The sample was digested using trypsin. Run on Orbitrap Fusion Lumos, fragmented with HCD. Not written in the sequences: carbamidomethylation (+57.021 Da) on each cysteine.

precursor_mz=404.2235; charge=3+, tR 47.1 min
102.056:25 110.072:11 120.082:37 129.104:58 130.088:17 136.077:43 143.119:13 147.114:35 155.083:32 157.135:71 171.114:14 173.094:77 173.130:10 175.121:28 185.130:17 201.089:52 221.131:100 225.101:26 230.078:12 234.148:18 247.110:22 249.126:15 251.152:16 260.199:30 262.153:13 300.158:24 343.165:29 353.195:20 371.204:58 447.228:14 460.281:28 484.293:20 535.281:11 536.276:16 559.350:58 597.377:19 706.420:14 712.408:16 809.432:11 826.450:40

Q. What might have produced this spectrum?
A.
- AEAINDLIHSK	confident, 99%

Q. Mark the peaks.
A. 147.114 = y1; 234.148 = y2; 371.204 = y3; 484.293 = y4; 597.377 = y5; 712.408 = y6; 826.450 = y7; 201.089 = b2; 129.104 = y1-H2O; 130.088 = y1-NH3; 353.195 = y3-H2O; 173.094 = a2; 343.165 = int IND; 102.056 = imm(E); 110.072 = imm(H)

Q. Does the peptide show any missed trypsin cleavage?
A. Zero missed sites.

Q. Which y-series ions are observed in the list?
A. y1, y2, y3, y4, y5, y6 and y7.

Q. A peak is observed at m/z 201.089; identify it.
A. m/z 201.089 is b2: the first 2 residues (AE), charge 1+.